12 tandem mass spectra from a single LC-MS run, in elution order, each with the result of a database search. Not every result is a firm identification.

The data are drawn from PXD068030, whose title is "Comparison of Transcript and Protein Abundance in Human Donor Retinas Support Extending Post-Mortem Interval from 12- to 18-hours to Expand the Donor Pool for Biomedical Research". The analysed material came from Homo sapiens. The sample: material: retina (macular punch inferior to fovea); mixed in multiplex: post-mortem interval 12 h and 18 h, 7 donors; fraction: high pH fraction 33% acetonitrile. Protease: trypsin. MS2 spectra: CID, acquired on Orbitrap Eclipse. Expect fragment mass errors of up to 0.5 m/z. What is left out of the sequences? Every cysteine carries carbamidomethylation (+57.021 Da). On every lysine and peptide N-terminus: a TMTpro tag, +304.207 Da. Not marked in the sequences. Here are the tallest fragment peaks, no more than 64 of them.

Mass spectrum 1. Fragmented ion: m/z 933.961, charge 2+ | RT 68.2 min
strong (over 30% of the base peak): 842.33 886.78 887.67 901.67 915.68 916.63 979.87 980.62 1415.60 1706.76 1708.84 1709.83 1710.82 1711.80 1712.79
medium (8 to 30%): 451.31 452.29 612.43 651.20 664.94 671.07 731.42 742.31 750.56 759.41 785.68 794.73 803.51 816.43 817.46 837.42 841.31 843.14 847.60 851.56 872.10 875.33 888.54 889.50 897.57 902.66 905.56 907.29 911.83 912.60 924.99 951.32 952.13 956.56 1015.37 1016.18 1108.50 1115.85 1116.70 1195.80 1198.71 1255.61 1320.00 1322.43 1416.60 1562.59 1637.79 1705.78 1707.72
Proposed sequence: FCFGITSVCQSTR
Assignment confidence: 85%
Next best: n/a
Chemical formula: C74[13C]7H128N20[15N]2O24S2
Calculated monoisotopic mass: 1865.9089 Da
Backbone bonds with an ion: 6 of 12
Residues the ladder does not order: I5-T6, S7-V8, C9-R13
Peak assignments:
| m/z | ion |
|---|---|
| 651.20 | y5+ |
| 837.42 | y7+ |
| 1108.50 | y10+ |
| 1255.61 | y11+ |
| 1415.60 | y12+ |
| 452.29 | b1+ |
| 612.43 | b2+ |
| 759.41 | b3+ |
| 816.43 | b4+ |
| 1198.71 | b8-H2O+ |
| 731.42 | a3+ |
| 924.99 | precursor-H2O++ |
| 1416.60 | y12+ isotope |

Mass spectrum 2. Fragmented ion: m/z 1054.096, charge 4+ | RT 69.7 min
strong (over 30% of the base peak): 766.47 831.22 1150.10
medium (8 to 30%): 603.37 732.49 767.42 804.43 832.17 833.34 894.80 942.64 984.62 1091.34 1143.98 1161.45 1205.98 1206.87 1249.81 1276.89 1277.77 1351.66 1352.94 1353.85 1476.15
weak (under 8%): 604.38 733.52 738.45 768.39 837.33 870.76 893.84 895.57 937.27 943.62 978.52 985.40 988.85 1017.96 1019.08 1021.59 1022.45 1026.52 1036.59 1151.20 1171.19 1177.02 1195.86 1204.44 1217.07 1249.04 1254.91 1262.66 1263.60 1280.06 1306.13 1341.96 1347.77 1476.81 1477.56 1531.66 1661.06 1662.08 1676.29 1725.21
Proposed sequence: ANLYPPSNTPGDALSPGGGLRPN[Deamidated]GQTKPLPALK isolated at M+1
Assignment confidence: 90%
Next best: n/a
Chemical formula: C170[13C]21H310N44[15N]6O55
Calculated monoisotopic mass: 4211.3524 Da
Backbone bonds with an ion: 9 of 32
Residues the ladder does not order: A1-L3, P5-T9, P10-D12, A13-S15, P16-R21, P22-N23, G24-K27, P28-L29, P30-K33
Peak assignments:
| m/z | ion |
|---|---|
| 732.49 | y4+ |
| 942.64 | y6+ |
| 1661.06 | y10+ |
| 831.22 | y10++ |
| 937.27 | y12++ |
| 1205.98 | y18++ |
| 804.43 | y18+++ |
| 894.80 | y21+++ |
| 984.62 | y24+++ |
| 1150.10 | y29+++ |
| 603.37 | b3+ |
| 766.47 | b4+ |
| 1262.66 | b9+ |
| 1531.66 | b12+ |
| 1276.89 | b23++ |
| 1091.34 | b27+++ or y15-H2O++ |
| 1143.98 | y29-H2O+++ or y29-NH3+++ |
| 1476.15 | y24++ or y8+ |
| 604.38 | b3+ isotope |
| 733.52 | y4+ isotope |
| 767.42 | b4+ isotope |
| 1263.60 | b9+ isotope |
| 1662.08 | y10+ isotope |

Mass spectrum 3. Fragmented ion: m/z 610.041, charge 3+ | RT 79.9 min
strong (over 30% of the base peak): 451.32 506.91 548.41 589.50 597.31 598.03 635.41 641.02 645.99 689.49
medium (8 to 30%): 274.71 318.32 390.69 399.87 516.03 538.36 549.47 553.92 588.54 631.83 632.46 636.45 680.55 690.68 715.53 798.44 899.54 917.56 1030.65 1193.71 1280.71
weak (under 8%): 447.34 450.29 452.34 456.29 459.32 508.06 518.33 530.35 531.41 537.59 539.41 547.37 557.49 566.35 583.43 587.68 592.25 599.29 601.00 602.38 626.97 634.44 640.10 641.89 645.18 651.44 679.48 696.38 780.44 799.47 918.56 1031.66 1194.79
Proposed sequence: LLALN[Deamidated]SLYSPK
Assignment confidence: 98%
Next best: n/a
Chemical formula: C73[13C]14H144N14[15N]4O23
Calculated monoisotopic mass: 1827.1003 Da
Backbone bonds with an ion: 8 of 10
Residues the ladder does not order: L1-L2, N5-S6
Peak assignments:
| m/z | ion |
|---|---|
| 451.32 | y1+ |
| 548.41 | y2+ |
| 274.71 | y2++ |
| 635.41 | y3+ |
| 318.32 | y3++ |
| 798.44 | y4+ |
| 399.87 | y4++ |
| 456.29 | y5++ |
| 557.49 | y7++ |
| 531.41 | b2+ |
| 602.38 | b3+ |
| 715.53 | b4+ |
| 917.56 | b6+ |
| 459.32 | b6++ |
| 1030.65 | b7+ |
| 516.03 | b7++ |
| 1193.71 | b8+ |
| 597.31 | b8++ |
| 1280.71 | b9+ |
| 641.02 | b9++ |
| 689.49 | b10++ |
| 530.35 | y2-H2O+ |
| 780.44 | y4-H2O+ |
| 447.34 | y5-H2O++ |
| 899.54 | b6-H2O+ |
| 450.29 | b6-H2O++ |
| 506.91 | b7-H2O++ |
| 588.54 | b8-H2O++ |
| 631.83 | b9-H2O++ |
| 680.55 | b10-H2O++ |
| 452.34 | y1+ isotope |
| 549.47 | y2+ isotope |
| 636.45 | y3+ isotope |
| 799.47 | y4+ isotope |
| 918.56 | b6+ isotope |
| 1031.66 | b7+ isotope |
| 1194.79 | b8+ isotope |

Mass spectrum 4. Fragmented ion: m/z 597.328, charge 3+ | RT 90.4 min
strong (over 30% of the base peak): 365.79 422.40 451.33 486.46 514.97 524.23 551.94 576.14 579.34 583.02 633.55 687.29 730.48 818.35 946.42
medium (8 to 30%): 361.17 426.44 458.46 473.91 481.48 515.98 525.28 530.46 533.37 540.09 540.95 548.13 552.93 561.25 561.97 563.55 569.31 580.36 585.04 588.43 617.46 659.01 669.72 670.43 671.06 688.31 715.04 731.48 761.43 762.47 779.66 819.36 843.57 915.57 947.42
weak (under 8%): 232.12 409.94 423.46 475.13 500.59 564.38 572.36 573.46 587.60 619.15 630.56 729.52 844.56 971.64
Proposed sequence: ALQLLQMYYEGR isolated at M+1
Assignment confidence: 99%
Next best: n/a
Chemical formula: C75[13C]7H130N18[15N]2O22S
Calculated monoisotopic mass: 1787.9565 Da
Backbone bonds with an ion: 8 of 11
Residues the ladder does not order: A1-Q3, G11-R12
Peak assignments:
| m/z | ion |
|---|---|
| 232.12 | y2+ |
| 361.17 | y3+ |
| 524.23 | y4+ |
| 687.29 | y5+ |
| 818.35 | y6+ |
| 409.94 | y6++ |
| 946.42 | y7+ |
| 473.91 | y7++ |
| 530.46 | y8++ |
| 617.46 | b3+ |
| 730.48 | b4+ |
| 843.57 | b5+ |
| 971.64 | b6+ |
| 486.46 | b6++ |
| 551.94 | b7++ |
| 633.55 | b8++ |
| 715.04 | b9++ |
| 779.66 | b10++ |
| 525.28 | y4+ isotope |
| 688.31 | y5+ isotope |
| 731.48 | b4+ isotope |
| 819.36 | y6+ isotope |
| 844.56 | b5+ isotope |
| 947.42 | y7+ isotope |

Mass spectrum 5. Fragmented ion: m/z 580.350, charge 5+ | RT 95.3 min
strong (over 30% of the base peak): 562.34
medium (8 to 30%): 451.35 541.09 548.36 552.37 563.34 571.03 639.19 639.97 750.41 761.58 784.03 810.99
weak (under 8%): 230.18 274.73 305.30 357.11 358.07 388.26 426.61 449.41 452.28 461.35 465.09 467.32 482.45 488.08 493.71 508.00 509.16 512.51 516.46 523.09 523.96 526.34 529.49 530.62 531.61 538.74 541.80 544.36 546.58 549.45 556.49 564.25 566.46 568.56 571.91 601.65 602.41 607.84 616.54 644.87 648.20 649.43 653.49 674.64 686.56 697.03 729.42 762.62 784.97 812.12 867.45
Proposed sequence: AKNEILDEVISLSQVTPK isolated at M+1
Assignment confidence: 99%
Next best: n/a
Chemical formula: C111[13C]21H225N25[15N]6O39
Calculated monoisotopic mass: 2895.7103 Da
Backbone bonds with an ion: 4 of 17
Residues the ladder does not order: A1-E8, I10-T16
Peak assignments:
| m/z | ion |
|---|---|
| 451.35 | y1+ |
| 548.36 | y2+ |
| 639.19 | y9++ |
| 761.58 | b8++ |
| 549.45 | y2+ isotope |

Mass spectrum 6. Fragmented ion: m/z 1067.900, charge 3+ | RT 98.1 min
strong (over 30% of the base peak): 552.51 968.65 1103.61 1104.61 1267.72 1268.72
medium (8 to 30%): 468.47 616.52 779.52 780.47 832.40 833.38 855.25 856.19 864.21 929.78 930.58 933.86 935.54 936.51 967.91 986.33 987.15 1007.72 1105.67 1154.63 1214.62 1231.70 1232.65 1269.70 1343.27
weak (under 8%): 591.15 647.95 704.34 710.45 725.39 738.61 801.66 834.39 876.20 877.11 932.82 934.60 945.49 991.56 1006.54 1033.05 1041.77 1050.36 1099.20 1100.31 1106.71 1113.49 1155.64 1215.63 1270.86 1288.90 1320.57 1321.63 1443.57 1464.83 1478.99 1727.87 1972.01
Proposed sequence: LLTFPDYLPCSVM[Oxidation]LQPAPQDSGK
Assignment confidence: 90%
Next best: n/a
Chemical formula: C132[13C]14H231N29[15N]4O42S2
Calculated monoisotopic mass: 3200.6747 Da
Backbone bonds with an ion: 10 of 22
Residues the ladder does not order: L1-F4, P5-D6, P9-M13, P18-Q19, D20-K23
Peak assignments:
| m/z | ion |
|---|---|
| 710.45 | y4+ |
| 935.54 | y6+ |
| 468.47 | y6++ |
| 1006.54 | y7+ |
| 1103.61 | y8+ |
| 552.51 | y8++ |
| 1231.70 | y9+ |
| 616.52 | y9++ |
| 967.91 | y15++ |
| 779.52 | b4+ |
| 991.56 | b6+ |
| 1154.63 | b7+ |
| 1267.72 | b8+ |
| 929.78 | b13++ |
| 986.33 | b14++ |
| 1050.36 | b15++ |
| 1214.62 | y9-NH3+ |
| 780.47 | b4+ isotope |
| 936.51 | y6+ isotope |
| 1104.61 | y8+ isotope |
| 1155.64 | b7+ isotope |
| 1215.63 | y9-NH3+ isotope |
| 1232.65 | y9+ isotope |
| 1268.72 | b8+ isotope |

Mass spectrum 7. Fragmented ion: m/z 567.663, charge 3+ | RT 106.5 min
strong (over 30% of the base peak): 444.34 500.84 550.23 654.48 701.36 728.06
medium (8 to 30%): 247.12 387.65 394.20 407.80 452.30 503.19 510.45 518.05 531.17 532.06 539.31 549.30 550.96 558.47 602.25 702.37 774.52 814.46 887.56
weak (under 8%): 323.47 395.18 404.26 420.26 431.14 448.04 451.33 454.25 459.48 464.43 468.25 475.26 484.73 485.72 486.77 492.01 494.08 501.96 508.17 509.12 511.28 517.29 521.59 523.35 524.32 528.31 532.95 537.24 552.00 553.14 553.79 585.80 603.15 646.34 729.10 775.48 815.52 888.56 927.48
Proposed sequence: VLEQLIVAHFPM
Assignment confidence: 99%
Next best: n/a
Chemical formula: C74[13C]7H130N16[15N]2O19S
Calculated monoisotopic mass: 1699.9656 Da
Backbone bonds with an ion: 10 of 11
Residues the ladder does not order: P11-M12
Peak assignments:
| m/z | ion |
|---|---|
| 247.12 | y2+ |
| 394.20 | y3+ |
| 531.17 | y4+ |
| 602.25 | y5+ |
| 701.36 | y6+ |
| 814.46 | y7+ |
| 407.80 | y7++ |
| 927.48 | y8+ |
| 464.43 | y8++ |
| 528.31 | y9++ |
| 404.26 | b1+ |
| 517.29 | b2+ |
| 646.34 | b3+ |
| 774.52 | b4+ |
| 887.56 | b5+ |
| 444.34 | b5++ |
| 500.84 | b6++ |
| 550.23 | b7++ |
| 654.48 | b9++ |
| 728.06 | b10++ |
| 395.18 | y3+ isotope |
| 603.15 | y5+ isotope |
| 702.37 | y6+ isotope |
| 775.48 | b4+ isotope |
| 815.52 | y7+ isotope |
| 888.56 | b5+ isotope |

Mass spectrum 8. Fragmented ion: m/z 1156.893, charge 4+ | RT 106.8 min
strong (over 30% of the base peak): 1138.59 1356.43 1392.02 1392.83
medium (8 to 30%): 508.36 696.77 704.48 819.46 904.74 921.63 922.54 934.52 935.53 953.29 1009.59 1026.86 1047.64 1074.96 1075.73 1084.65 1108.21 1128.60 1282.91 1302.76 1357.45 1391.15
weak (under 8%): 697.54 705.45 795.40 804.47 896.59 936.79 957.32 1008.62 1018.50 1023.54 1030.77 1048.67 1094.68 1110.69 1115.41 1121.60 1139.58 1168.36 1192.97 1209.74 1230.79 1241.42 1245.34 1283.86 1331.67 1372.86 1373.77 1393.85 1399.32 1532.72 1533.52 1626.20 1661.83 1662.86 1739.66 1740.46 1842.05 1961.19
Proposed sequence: VWVN[Deamidated]GVKPGVVQYLGETQFAPGQWAGVVLDDPVGK isolated at M+1
Assignment confidence: 90%
Next best: n/a
Chemical formula: C197[13C]21H335N45[15N]6O58
Calculated monoisotopic mass: 4622.5359 Da
Backbone bonds with an ion: 16 of 34
Residues the ladder does not order: V1-N4, G5-K7, P8-Y13, G15-E16, P21-A25, G26-V27, P32-V33, G34-K35
Peak assignments:
| m/z | ion |
|---|---|
| 508.36 | y2+ |
| 704.48 | y4+ |
| 819.46 | y5+ |
| 934.52 | y6+ |
| 1047.64 | y7+ |
| 1302.76 | y10+ |
| 1842.05 | y15+ |
| 921.63 | y15++ |
| 1030.77 | y17++ |
| 1094.68 | y18++ |
| 804.47 | b4+ |
| 696.77 | b7++ |
| 1018.50 | b13++ |
| 1074.96 | b14++ |
| 1168.36 | b16++ |
| 1282.91 | b18++ |
| 1356.43 | b19++ |
| 1392.02 | b20++ |
| 1739.66 | b27++ |
| 1128.60 | y8-H2O+ |
| 1009.59 | b13-H2O++ |
| 705.45 | y4+ isotope |
| 935.53 | y6+ isotope |
| 1048.67 | y7+ isotope |

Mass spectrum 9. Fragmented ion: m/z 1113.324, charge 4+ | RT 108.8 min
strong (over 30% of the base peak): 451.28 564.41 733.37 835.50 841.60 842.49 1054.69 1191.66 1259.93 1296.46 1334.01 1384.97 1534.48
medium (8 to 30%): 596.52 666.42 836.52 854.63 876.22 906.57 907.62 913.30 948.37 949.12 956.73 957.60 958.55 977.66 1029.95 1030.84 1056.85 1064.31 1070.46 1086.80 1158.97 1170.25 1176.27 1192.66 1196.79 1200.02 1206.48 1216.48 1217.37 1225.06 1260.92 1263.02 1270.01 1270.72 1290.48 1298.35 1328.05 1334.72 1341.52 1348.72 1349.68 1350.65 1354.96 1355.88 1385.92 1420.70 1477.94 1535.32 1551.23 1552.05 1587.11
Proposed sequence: ATQQPFDVSAFNASYSDSGLFGIYTISQATAAGDVIK isolated at M+1
Assignment confidence: 85%
Next best: n/a
Chemical formula: C188[13C]14H308N44[15N]4O64
Calculated monoisotopic mass: 4448.2673 Da
Backbone bonds with an ion: 19 of 36
Residues the ladder does not order: A1-Q4, P5-V8, S9-A10, F11-N12, S18-G19, L20-F21, Y24-S27, Q28-T30, G33-V35
Peak assignments:
| m/z | ion |
|---|---|
| 451.28 | y1+ |
| 564.41 | y2+ |
| 835.50 | y5+ |
| 906.57 | y6+ |
| 977.66 | y7+ |
| 956.73 | y16++ |
| 1086.80 | y18++ |
| 1158.97 | y20++ |
| 1216.48 | y21++ |
| 1259.93 | y22++ |
| 1341.52 | y23++ |
| 1384.97 | y24++ |
| 1420.70 | y25++ |
| 733.37 | b4+ |
| 1191.66 | b8+ |
| 1349.68 | b10+ |
| 841.60 | b13++ |
| 1298.35 | b22++ |
| 1354.96 | b23++ |
| 1587.11 | b27++ |
| 1534.48 | b26-H2O++ |
| 836.52 | y5+ isotope |
| 907.62 | y6+ isotope |
| 1192.66 | b8+ isotope |
| 1350.65 | b10+ isotope |

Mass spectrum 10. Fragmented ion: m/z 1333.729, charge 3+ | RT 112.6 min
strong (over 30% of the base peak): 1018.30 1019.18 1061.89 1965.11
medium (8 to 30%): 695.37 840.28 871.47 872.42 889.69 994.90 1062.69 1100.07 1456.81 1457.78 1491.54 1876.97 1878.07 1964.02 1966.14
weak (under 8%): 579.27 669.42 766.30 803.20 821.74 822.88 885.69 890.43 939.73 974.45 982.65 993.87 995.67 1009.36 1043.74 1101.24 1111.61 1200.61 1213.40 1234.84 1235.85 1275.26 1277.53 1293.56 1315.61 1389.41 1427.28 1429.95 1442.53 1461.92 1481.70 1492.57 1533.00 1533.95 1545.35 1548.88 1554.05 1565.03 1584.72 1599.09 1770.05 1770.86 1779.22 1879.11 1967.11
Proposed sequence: LCPPVPGQALLDLVVSPPAPTDPSFAQFQAEK isolated at M+1
Assignment confidence: 45%
Next best: LCPPVPGQALLDLVVSPPAPTDPSFAQFQ[Deamidated]AEK, probability 5%; LCPPVPGQALLDLVVSPPAPTDPSFAQ[Deamidated]FQAEK, probability 5%
Peak assignments for the first candidate:
| m/z | ion |
|---|---|
| 1456.81 | y10+ |
| 1018.30 | y16++ |
| 1061.89 | y17++ |
| 871.47 | b5+ |
| 840.28 | b13++ |
| 889.69 | b14++ |
| 1876.97 | b15+ |
| 1964.02 | b16+ |
| 982.65 | b16++ |
| 1548.88 | b12-NH3+ |
| 872.42 | b5+ isotope |
| 1457.78 | y10+ isotope |
| 1878.07 | b15+ isotope |

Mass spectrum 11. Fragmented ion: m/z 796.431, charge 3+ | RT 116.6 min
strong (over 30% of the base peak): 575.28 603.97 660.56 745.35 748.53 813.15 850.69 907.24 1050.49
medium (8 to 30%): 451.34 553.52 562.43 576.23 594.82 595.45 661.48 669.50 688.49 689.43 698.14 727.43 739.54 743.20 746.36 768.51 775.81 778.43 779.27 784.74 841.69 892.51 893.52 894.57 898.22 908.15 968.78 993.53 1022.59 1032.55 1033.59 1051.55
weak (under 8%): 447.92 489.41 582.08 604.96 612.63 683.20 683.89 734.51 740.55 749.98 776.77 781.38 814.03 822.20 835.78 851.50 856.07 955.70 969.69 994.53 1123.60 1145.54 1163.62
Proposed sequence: LFSEIQTTLGTFGLN[Deamidated]GLDR
Assignment confidence: 85%
Next best: n/a
Chemical formula: C101[13C]7H172N24[15N]2O34
Calculated monoisotopic mass: 2386.2705 Da
Backbone bonds with an ion: 11 of 18
Residues the ladder does not order: L1-E4, N15-R19
Peak assignments:
| m/z | ion |
|---|---|
| 575.28 | y5+ |
| 688.49 | y6+ |
| 745.35 | y7+ |
| 892.51 | y8+ |
| 993.53 | y9+ |
| 1050.49 | y10+ |
| 1163.62 | y11+ |
| 781.38 | b4+ |
| 894.57 | b5+ |
| 1022.59 | b6+ |
| 1123.60 | b7+ |
| 669.50 | b9++ |
| 698.14 | b10++ |
| 748.53 | b11++ |
| 822.20 | b12++ |
| 850.69 | b13++ |
| 907.24 | b14++ |
| 727.43 | y7-H2O+ |
| 1032.55 | y10-H2O+ |
| 660.56 | b9-H2O++ |
| 739.54 | b11-H2O++ |
| 813.15 | b12-H2O++ |
| 841.69 | b13-H2O++ |
| 898.22 | b14-H2O++ |
| 955.70 | b15-H2O++ |
| 576.23 | y5+ isotope |
| 689.43 | y6+ isotope |
| 746.36 | y7+ isotope |
| 893.52 | y8+ isotope |
| 994.53 | y9+ isotope |
| 1033.59 | y10-H2O+ isotope |
| 1051.55 | y10+ isotope |

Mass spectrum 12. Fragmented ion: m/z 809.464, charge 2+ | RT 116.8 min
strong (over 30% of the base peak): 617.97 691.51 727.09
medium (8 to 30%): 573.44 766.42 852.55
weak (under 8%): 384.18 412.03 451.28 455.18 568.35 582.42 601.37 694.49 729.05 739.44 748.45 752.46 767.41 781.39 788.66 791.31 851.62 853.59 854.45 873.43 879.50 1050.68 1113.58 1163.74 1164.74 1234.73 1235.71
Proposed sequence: TVYALPTIAFAF
Assignment confidence: 90%
Next best: n/a
Chemical formula: C74[13C]7H121N13[15N]2O19
Calculated monoisotopic mass: 1616.9139 Da
Backbone bonds with an ion: 5 of 11
Residues the ladder does not order: T1-A4, P6-T7, F10-F12
Peak assignments:
| m/z | ion |
|---|---|
| 384.18 | y3+ |
| 455.18 | y4+ |
| 568.35 | y5+ |
| 766.42 | y7+ |
| 739.44 | b4+ |
| 852.55 | b5+ |
| 1163.74 | b8+ |
| 1234.73 | b9+ |
| 748.45 | y7-H2O+ |
| 767.41 | y7+ isotope |
| 853.59 | b5+ isotope |
| 1164.74 | b8+ isotope |
| 1235.71 | b9+ isotope |